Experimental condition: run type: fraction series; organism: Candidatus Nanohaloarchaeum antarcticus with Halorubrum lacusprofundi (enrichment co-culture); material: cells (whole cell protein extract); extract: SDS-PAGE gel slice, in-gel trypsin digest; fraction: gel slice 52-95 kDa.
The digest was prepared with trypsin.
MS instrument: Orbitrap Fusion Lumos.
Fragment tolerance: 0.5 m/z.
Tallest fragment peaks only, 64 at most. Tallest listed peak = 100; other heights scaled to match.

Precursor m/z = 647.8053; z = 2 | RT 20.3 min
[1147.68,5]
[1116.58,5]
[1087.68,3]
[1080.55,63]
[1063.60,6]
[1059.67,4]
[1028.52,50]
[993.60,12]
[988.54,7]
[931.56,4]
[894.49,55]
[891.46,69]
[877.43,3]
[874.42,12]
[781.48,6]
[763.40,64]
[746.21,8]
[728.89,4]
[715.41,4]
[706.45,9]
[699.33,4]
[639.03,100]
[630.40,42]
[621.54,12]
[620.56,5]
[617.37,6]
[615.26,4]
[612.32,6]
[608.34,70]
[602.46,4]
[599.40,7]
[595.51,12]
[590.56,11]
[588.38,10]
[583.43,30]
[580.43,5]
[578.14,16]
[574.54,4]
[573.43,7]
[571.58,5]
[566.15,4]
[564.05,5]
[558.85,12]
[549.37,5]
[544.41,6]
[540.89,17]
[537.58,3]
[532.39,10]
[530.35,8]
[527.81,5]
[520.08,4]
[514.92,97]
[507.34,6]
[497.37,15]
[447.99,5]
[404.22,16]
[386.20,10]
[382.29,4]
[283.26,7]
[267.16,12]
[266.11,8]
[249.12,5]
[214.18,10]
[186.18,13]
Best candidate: EHHQGGAAGFAGR (99%)
Modifications: none
Chemical formula: C54H79N21O17
Calculated mass: 1293.5963 Da
Precursor error: -0.2 ppm
Cleavages seen: 7 of 12
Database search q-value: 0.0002
Order not shown by the fragments: G6-A8, G9-A11, G12-R13
Identified fragments:
[1147.68,5] "unassigned"
[1116.58,5] "unassigned"
[1087.68,3] "unassigned"
[1080.55,63] "unassigned"
[1063.60,6] "b11"
[1059.67,4] "unassigned"
[1028.52,50] "y11"
[993.60,12] "unassigned"
[988.54,7] "unassigned"
[931.56,4] "unassigned"
[894.49,55] "unassigned"
[891.46,69] "y10"
[877.43,3] "unassigned"
[874.42,12] "y10-NH3"
[781.48,6] "unassigned"
[763.40,64] "y9"
[746.21,8] "unassigned"
[728.89,4] "unassigned"
[715.41,4] "unassigned"
[706.45,9] "y8"
[699.33,4] "b7-H2O"
[639.03,100] "precursor-H2O++"
[630.40,42] "unassigned"
[621.54,12] "unassigned"
[620.56,5] "unassigned"
[617.37,6] "unassigned"
[615.26,4] "unassigned"
[612.32,6] "unassigned"
[608.34,70] "unassigned"
[602.46,4] "unassigned"
[599.40,7] "unassigned"
[595.51,12] "unassigned"
[590.56,11] "unassigned"
[588.38,10] "unassigned"
[583.43,30] "y12++"
[580.43,5] "unassigned"
[578.14,16] "unassigned"
[574.54,4] "unassigned"
[573.43,7] "unassigned"
[571.58,5] "unassigned"
[566.15,4] "unassigned"
[564.05,5] "unassigned"
[558.85,12] "unassigned"
[549.37,5] "unassigned"
[544.41,6] "unassigned"
[540.89,17] "unassigned"
[537.58,3] "unassigned"
[532.39,10] "b4 or b11++"
[530.35,8] "unassigned"
[527.81,5] "unassigned"
[520.08,4] "unassigned"
[514.92,97] "y11++"
[507.34,6] "y5"
[497.37,15] "unassigned"
[447.99,5] "unassigned"
[404.22,16] "b3"
[386.20,10] "b3-H2O"
[382.29,4] "y9++"
[283.26,7] "unassigned"
[267.16,12] "b2"
[266.11,8] "unassigned"
[249.12,5] "b2-H2O"
[214.18,10] "y2-H2O"
[186.18,13] "unassigned"